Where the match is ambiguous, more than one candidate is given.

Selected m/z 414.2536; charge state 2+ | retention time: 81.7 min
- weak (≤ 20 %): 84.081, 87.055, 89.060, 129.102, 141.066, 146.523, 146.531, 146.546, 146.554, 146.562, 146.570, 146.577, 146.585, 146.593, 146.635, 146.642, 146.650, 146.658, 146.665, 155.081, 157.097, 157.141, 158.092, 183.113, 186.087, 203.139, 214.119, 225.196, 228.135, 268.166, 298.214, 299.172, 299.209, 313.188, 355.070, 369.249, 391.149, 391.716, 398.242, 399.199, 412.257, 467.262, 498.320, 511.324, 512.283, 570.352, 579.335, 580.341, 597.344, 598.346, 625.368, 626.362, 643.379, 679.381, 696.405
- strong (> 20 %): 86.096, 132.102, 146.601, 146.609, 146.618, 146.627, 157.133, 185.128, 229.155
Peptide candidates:
  ALLGGVNAL | firm
Monoisotopic mass: 826.4913 Da
Mass error: +1.7 ppm
Bonds covered: 6 of 8
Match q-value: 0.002
Organism: Homo sapiens
Residues whose order the peaks leave open: A1-L2
Interpreted peaks: y1 (132.102) | y2 (203.139) | y7 (643.379) | b2 (185.128) | b3 (298.214) | b5 (412.257) | b6 (511.324) | b7 (625.368) | b8 (696.405) | y3-H2O (299.172) | y4-H2O (398.242) | b8-NH3 (679.381) | a2 (157.133) | int GGV (214.119) | int LGG (228.135) | imm L/I (86.096) | imm N (87.055)

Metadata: Taxonomy: Homo sapiens. Experimental condition: run type: fraction series; strain: SK-N-MC expressing HLA-A*02:01; material: cells; health: Ewing sarcoma; treatment: interferon gamma; dose: 100 IU/mL; time: 24 h; extract: HLA class I peptides (bb7.2 immunoprecipitation); fraction: 3. Protease: none. The mass spectrometer used was Orbitrap Fusion, with HCD as the fragmentation method.